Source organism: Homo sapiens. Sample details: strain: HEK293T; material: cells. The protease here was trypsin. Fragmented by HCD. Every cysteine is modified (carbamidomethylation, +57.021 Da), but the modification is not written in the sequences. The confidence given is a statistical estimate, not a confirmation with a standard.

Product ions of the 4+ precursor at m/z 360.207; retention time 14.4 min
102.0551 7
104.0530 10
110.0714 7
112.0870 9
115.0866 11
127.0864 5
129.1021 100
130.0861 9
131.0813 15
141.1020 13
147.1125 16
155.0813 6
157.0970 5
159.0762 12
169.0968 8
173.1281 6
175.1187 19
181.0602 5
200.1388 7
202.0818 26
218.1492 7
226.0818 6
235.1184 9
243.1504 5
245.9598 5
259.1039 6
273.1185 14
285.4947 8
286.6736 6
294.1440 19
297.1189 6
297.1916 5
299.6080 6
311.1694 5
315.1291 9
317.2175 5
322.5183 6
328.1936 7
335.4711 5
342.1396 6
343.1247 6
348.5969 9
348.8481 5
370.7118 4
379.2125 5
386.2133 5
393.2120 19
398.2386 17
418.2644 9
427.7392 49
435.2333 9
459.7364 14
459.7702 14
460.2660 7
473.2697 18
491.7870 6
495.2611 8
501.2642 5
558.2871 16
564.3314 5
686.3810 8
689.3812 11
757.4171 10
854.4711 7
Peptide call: ENIVKPAKGPQEK (confidence 99%)
Modifications: none; Calculated monoisotopic mass: 1436.7987 Da; Bonds covered: 7 of 12; From protein: E3 ubiquitin-protein ligase RBBP6 (RBBP6, Q7Z6E9); Location: 1032-1044; Protein's organism: Homo sapiens; Precursor neutral mass: 1436.799 Da
Ion assignments: y1 147.1125, y4 501.2642, y5 558.2871, y6 686.3810, y7 757.4171, y7^2+ 379.2125, y8 854.4711, y8^2+ 427.7392, y8^3+ 285.4947, y9^2+ 491.7870, y9^3+ 328.1936, y1-H2O 129.1021, y1-NH3 130.0861, b2-H2O 226.0818, b9-H2O^2+ 460.2660, a1 102.0551, KPA internal 297.1916